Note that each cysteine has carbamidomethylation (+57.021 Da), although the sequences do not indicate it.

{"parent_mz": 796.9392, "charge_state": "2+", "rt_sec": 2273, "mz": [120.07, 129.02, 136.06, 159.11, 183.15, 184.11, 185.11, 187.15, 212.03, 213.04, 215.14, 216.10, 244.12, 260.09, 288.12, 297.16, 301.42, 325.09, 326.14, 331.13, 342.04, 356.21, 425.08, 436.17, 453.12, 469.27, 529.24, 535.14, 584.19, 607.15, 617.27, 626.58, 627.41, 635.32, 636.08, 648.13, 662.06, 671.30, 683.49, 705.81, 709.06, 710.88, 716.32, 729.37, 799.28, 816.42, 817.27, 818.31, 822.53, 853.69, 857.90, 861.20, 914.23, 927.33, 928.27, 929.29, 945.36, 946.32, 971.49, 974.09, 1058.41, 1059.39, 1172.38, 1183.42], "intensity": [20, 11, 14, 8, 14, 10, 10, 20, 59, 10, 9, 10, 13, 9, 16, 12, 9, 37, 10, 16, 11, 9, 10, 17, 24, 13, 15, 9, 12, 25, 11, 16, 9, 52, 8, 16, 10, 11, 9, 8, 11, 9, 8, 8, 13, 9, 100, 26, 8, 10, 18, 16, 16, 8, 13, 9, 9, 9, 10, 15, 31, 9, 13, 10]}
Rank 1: [-17.0265]-QVIPNLQPLFESPK (very high, 99%)
Precursor error: +1.8 ppm | Bond coverage: 8 of 13 | Protein match: Integrator complex subunit 3 (IntS3, Q7PLS8) | Position in protein: 444-457 | Species: Drosophila melanogaster | Observed mass: 1591.864 Da
Marked peaks: 817.27 -> y7; 635.32 -> y11++; 1058.41 -> y9; 818.31 -> y7 isotope; 607.15 -> y5; 120.07 -> F immonium; 648.13 -> b6; 331.13 -> y3; 1172.38 -> y10; 244.12 -> y2; 799.28 -> y7-H2O; 129.02 -> y1-H2O; 1059.39 -> y9 isotope; 535.14 -> b5; 945.36 -> y8; 927.33 -> y8-H2O

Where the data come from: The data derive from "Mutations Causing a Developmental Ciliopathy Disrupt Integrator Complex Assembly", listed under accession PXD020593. The study covers Drosophila melanogaster and Homo sapiens. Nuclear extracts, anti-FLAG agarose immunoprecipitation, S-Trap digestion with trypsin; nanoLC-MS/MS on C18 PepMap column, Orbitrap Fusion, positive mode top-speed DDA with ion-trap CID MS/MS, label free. The sample: strain: S2. Enzymatic digestion was performed using trypsin. The measurements were made on Orbitrap Fusion. Fragments were measured at unit resolution, so match them within 0.5 m/z.